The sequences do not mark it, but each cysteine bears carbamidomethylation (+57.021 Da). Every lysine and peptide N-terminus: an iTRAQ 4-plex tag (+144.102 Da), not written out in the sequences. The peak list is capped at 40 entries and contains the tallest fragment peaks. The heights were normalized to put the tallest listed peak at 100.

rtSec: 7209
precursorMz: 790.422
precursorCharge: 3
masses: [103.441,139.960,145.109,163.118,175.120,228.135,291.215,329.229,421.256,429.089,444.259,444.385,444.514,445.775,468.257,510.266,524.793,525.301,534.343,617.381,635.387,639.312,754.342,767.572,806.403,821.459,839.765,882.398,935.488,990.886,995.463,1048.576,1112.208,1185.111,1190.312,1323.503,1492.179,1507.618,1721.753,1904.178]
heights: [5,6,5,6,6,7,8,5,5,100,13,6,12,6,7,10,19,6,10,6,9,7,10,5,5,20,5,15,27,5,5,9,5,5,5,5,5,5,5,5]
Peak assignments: b7 935.488 | b6 821.459 | y7 882.398 | b3 534.343 | y6 754.342 | y4 510.266 | b4 635.387 | b8 1048.576 | y5 639.312 | y1 175.120 | b4-H2O 617.381 | y8 995.463 | intact tag 145.109 | b2 421.256
Candidates:
* IYLTADNLVLNLQDESFTR, probability 99%
Mods: only the fixed ones
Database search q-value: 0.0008
Source protein: Prohibitin-2 (PHB2, Q99623)
Protein positions: 271-289
Residues whose order the peaks leave open: I1-Y2, A5-D6, V9-N11, S16-T18

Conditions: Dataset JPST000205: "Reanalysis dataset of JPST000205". Derived from Homo sapiens. Sample details: strain: HCT116; material: cells; health: colorectal cancer; itraq mix: metastatic clone (116, 117) vs non-metastatic parent clone (114, 115). Proteolytic enzyme: trypsin. Instrument of acquisition: LTQ Orbitrap Velos.